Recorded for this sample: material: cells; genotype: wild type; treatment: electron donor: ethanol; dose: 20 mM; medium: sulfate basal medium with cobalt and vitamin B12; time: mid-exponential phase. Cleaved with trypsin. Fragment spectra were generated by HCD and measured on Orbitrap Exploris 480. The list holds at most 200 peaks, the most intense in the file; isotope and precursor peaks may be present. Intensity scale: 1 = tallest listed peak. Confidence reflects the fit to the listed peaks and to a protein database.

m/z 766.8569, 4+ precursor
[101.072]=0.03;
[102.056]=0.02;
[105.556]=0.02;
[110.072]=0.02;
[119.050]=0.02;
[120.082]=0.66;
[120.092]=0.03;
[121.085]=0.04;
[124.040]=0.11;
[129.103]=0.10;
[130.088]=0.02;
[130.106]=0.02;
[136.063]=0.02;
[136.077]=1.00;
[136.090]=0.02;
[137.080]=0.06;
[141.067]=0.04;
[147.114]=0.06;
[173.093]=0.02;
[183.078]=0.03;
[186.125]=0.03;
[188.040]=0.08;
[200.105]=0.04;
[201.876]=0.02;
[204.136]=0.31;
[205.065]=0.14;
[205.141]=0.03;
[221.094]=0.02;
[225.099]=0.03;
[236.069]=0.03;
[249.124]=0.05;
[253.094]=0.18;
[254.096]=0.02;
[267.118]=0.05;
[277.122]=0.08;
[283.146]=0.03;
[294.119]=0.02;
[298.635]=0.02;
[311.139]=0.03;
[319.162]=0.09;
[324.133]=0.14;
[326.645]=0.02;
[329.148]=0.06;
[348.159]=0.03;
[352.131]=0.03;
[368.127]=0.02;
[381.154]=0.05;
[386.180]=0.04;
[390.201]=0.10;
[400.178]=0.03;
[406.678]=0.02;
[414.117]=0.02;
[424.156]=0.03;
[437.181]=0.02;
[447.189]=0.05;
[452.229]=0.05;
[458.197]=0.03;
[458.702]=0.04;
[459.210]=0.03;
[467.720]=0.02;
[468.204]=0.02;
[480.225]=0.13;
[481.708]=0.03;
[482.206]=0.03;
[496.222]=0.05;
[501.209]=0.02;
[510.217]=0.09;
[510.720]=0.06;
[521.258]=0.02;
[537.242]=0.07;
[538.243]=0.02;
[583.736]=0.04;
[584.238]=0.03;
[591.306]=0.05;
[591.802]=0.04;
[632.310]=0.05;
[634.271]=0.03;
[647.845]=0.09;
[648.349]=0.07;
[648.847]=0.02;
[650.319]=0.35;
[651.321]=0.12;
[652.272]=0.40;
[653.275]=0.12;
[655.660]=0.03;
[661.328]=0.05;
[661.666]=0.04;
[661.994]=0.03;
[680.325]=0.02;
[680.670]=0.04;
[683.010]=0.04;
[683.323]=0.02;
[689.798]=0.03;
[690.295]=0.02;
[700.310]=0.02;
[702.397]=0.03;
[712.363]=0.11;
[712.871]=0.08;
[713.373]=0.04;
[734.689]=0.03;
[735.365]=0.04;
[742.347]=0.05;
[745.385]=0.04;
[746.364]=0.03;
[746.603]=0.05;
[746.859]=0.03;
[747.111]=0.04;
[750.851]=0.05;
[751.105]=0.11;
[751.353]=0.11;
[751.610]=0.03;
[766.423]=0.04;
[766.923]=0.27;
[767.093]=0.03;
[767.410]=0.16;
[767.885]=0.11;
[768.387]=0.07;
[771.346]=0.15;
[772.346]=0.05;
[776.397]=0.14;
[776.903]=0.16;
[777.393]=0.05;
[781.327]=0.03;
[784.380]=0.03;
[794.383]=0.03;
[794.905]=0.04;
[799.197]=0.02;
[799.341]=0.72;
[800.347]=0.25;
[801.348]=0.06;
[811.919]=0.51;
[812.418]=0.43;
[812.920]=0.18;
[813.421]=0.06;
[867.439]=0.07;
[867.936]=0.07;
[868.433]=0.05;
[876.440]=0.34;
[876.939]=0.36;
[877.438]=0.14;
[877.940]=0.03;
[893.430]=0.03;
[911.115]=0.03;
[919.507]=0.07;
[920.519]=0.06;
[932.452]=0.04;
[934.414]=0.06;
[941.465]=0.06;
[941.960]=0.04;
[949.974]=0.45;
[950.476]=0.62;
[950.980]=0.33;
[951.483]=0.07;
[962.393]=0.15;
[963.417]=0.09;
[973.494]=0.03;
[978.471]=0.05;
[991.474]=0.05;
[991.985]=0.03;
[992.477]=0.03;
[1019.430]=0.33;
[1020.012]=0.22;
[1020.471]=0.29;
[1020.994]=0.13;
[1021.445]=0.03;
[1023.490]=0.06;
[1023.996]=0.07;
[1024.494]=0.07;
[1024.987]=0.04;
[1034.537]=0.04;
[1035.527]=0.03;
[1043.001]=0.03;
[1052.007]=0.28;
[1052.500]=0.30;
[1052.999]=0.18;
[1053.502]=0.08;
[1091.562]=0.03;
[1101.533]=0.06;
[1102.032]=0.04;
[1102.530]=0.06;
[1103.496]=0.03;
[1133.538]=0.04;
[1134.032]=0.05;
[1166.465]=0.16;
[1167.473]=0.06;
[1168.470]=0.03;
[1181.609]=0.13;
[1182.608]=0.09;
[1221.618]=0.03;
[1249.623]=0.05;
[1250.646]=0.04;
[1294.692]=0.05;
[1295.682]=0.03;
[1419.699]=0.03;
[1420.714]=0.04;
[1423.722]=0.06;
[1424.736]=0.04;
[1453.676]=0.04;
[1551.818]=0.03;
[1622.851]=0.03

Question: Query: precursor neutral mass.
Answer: 3063.398 Da. Working: subtract the proton mass 1.00728 from the m/z, then multiply by 4.

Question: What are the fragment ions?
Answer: 101.072 [imm Q]; 102.056 [imm E]; 110.072 [imm H]; 120.082 [imm F]; 121.085 [imm F M+1]; 129.103 [y1-18]; 130.088 [y1-17]; 130.106 [y1-18 M+1]; 136.077 [imm Y]; 137.080 [imm Y M+1]; 147.114 [y1]; 186.125 [y2-18]; 200.105 [int(AQ)]; 204.136 [y2]; 205.065 [int(GM(+15.99))]; 205.141 [y2 M+1]; 221.094 [int(YG)]; 225.099 [a2]; 249.124 [int(FE-28)]; 253.094 [b2]; 254.096 [b2 M+1]; 277.122 [int(FE)]; 283.146 [int(FY-28)]; 311.139 [int(FY)]; 319.162 [y3]; 324.133 [b3]; 329.148 [int(EAQ)]; 348.159 [int(FEA)]; 368.127 [int(YGM(+15.99))]; 381.154 [b4]; 390.201 [y4]; 400.178 [b8^2]; 424.156 [int(M(+15.99)FE)]; 447.189 [int(PYAD)]; 452.229 [a5]; 480.225 [b5]; 481.708 [b9^2]; 482.206 [b9^2 M+1]; 501.209 [b10-18^2]; 510.217 [b10^2]; 510.720 [b10^2 M+1]; 537.242 [b6]; 538.243 [b6 M+1]; 583.736 [b11^2]; 584.238 [b11^2 M+1]; 591.306 [y10^2]; 591.802 [y10^2 M+1]; 632.310 [y6-18]; 647.845 [y11^2]; 648.349 [y11^2 M+1]; 648.847 [y11^2 M+2]; 650.319 [y6]; 651.321 [y6 M+1]; 652.272 [b7]; 653.275 [b7 M+1]; 712.363 [y12^2]; 712.871 [y12^2 M+1]; 713.373 [y12^2 M+2]; 745.385 [y7-18]; 750.851 [precursor-64^4]; 751.105 [precursor-64^4 M+1]; 751.353 [precursor-64^4 M+2]; 751.610 [precursor-64^4 M+3]; 771.346 [a8]; 772.346 [a8 M+1]; 776.397 [y13^2]; 776.903 [y13^2 M+1]; 781.327 [b8-18]; 799.341 [b8]; 800.347 [b8 M+1]; 801.348 [b8 M+2]; 811.919 [y14^2]; 812.418 [y14^2 M+1]; 812.920 [y14^2 M+2]; 813.421 [y14^2 M+3]; 867.439 [y15-18^2]; 867.936 [y15-18^2 M+1]; 868.433 [y15-18^2 M+2]; 876.440 [y15^2]; 876.939 [y15^2 M+1]; 877.438 [y15^2 M+2]; 877.940 [y15^2 M+3]; 919.507 [y8]; 920.519 [y8 M+1]; 941.465 [y16-17^2]; 941.960 [y16-17^2 M+1]; 949.974 [y16^2]; 950.476 [y16^2 M+1]; 950.980 [y16^2 M+2]; 951.483 [y16^2 M+3]; 1019.430 [b10]; 1023.490 [y17^2]; 1023.996 [y17^2 M+1]; 1024.494 [y17^2 M+2]; 1024.987 [y17^2 M+3]; 1034.537 [y9]; 1043.001 [y18-18^2]; 1052.007 [y18^2]; 1052.500 [y18^2 M+1]; 1052.999 [y18^2 M+2]; 1053.502 [y18^2 M+3]; 1101.533 [y19-64^2]; 1102.032 [y19-64^2 M+1]; 1102.530 [y19-64^2 M+2]; 1133.538 [y19^2]; 1134.032 [y19^2 M+1]; 1166.465 [b11]; 1167.473 [b11 M+1]; 1168.470 [b11 M+2]; 1181.609 [y10]; 1182.608 [y10 M+1]; 1294.692 [y11]; 1423.722 [y12]; 1424.736 [y12 M+1]

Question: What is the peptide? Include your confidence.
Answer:
* DHAGVGDFYGM(+15.99)FEAQEIFDRIPYADGK | very strong

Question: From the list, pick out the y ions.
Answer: y1, y2, y3, y4, y6, y8, y9, y10, y11, y12, y13, y14, y15, y16, y17, y18 and y19.

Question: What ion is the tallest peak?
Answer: The peak at m/z 136.077 belongs to imm Y, i.e. the immonium ion of tyrosine.

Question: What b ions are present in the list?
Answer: b2, b3, b4, b5, b6, b7, b8, b9, b10 and b11.

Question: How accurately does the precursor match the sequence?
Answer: The theoretical m/z is 766.8500, which gives an error of +9.0 ppm.